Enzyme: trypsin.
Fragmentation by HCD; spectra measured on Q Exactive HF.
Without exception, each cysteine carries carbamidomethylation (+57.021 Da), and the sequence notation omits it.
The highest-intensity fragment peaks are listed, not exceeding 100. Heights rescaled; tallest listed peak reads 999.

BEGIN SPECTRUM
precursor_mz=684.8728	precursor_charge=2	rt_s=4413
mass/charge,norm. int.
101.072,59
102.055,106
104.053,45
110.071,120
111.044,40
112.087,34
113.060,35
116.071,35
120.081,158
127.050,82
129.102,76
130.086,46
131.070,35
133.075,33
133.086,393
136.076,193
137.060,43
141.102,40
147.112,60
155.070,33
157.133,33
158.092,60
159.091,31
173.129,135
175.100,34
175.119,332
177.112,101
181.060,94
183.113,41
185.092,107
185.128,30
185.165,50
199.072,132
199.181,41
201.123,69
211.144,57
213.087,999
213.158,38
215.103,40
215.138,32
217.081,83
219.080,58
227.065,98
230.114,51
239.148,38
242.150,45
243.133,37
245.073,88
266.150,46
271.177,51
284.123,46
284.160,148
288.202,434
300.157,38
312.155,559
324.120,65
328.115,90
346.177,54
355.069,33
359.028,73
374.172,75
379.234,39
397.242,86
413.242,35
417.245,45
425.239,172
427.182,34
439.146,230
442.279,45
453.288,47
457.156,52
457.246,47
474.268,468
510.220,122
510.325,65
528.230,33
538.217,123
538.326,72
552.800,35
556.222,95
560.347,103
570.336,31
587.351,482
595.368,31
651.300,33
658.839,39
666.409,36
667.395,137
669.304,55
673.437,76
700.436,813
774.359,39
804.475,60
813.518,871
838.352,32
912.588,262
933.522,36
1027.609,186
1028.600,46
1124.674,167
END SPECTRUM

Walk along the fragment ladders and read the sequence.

Precursor m/z = 684.8728, charge = 2+, neutral mass = 1367.731 Da.

y series, read from the C-terminus, starting from water plus a proton (19.018):
y1 175.119: +156.101 = R
y2 288.202: +113.083 = L/I
y3 417.245: +129.043 = E
y4 474.268: +57.023 = G
y5 587.351: +113.083 = L/I
y6 700.436: +113.085 = L/I
y7 813.518: +113.082 = L/I
y8 912.588: +99.070 = V
y9 1027.609: +115.021 = D
y10 1124.674: +97.065 = P
What remains between the final y ion and the whole peptide (MH+)? 244.06 = tentatively D + E, order unknown

b-ion series, N-terminus onward, starting at 1.007 (a proton):
b2 245.073: +244.066 = tentatively D + E, order unknown
b4 457.156: +212.083 = tentatively D + P, order unknown
b5 556.222: +99.066 = V
b6 669.304: +113.082 = L/I

Partial sequence: {244.066}PDVLLLGELR. Each L may be isoleucine.

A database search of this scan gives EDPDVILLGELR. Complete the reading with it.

The gap of 244.066 is ED, calculated 244.070.
Peptide mass: 1367.730 Da (calculated).

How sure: high
Assigned peaks: 102.055 -> a1, 112.087 -> immonium R-NH3, 158.092 -> y1-NH3, 175.119 -> y1, 185.092 -> int DP-CO, 185.165 -> int VI-CO, 213.087 -> int DP, 213.158 -> int VI, 215.103 -> int DV, 215.138 -> int EL-CO, 217.081 -> a2, 227.065 -> b2-H2O, 243.133 -> int EL, 245.073 -> b2, 271.177 -> y2-NH3, 288.202 -> y2, 300.157 -> int LGE, 312.155 -> int PDV, 324.120 -> b3-H2O, 328.115 -> int DPD, 413.242 -> int LLGE, 417.245 -> y3, 425.239 -> int PDVI, 427.182 -> int DPDV, 439.146 -> b4-H2O, 457.156 -> b4, 457.246 -> y4-NH3, 474.268 -> y4, 528.230 -> a5, 538.217 -> b5-H2O, 538.326 -> int PDVIL, 556.222 -> b5, 587.351 -> y5, 651.300 -> b6-H2O, 669.304 -> b6, 700.436 -> y6, 813.518 -> y7, 912.588 -> y8, 1027.609 -> y9, 1124.674 -> y10